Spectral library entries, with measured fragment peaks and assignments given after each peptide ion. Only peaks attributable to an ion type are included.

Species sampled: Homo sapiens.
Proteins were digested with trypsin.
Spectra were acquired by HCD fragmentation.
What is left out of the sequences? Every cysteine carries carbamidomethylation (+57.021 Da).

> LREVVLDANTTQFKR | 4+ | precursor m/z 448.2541
101.071, int 10 = Imm-Q
102.055, int 15 = Imm-E
120.081, int 100 = Imm-F
158.092, int 15 = y1-NH3
175.119, int 72 = y1
253.166, int 22 = b2-NH3
270.192, int 14 = b2
303.214, int 10 = y2
371.240, int 14 = a3
399.235, int 48 = b3
439.230, int 10 = y7-NH3²⁺
450.283, int 21 = y3
470.308, int 51 = a4
483.258, int 14 = y8²⁺
498.303, int 89 = b4
540.774, int 18 = y9²⁺
569.377, int 53 = a5
578.340, int 29 = y4
597.373, int 83 = b5
679.389, int 44 = y5
780.437, int 36 = y6
877.460, int 10 = y7-NH3
894.478, int 16 = y7
Confidence: 0.99

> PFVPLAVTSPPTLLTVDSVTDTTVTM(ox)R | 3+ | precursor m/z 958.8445
245.127, int 45 = b2
278.149, int 10 = int. PPT-H2O
282.179, int 9 = int. PLA
296.160, int 9 = int. PPT
344.196, int 43 = b3
381.246, int 17 = int. VPLA
423.199, int 24 = y3
522.276, int 8 = y4
554.335, int 9 = b5
623.308, int 12 = y5
625.368, int 30 = b6
724.438, int 41 = b7
775.391, int 8 = y7-CH4SO
825.483, int 14 = b8
839.385, int 26 = y7
876.434, int 26 = y16-NH3²⁺
894.508, int 27 = b9-H2O
912.519, int 41 = b9
922.426, int 8 = y8-H2O
940.438, int 100 = y8
950.004, int 8 = y18-CH4SO²⁺
981.989, int 16 = y18²⁺
1039.499, int 18 = y9
1062.536, int 10 = y10-CH4SO
1126.543, int 27 = y10
1177.574, int 29 = y11-CH4SO
1189.668, int 11 = b12-H2O
1207.677, int 15 = b12
1223.556, int 9 = y11-H2O
1241.565, int 80 = y11
1320.745, int 19 = b13
1340.634, int 26 = y12
1433.849, int 8 = b14
1441.680, int 26 = y13
1865.970, int 7 = y17
Confidence: 0.99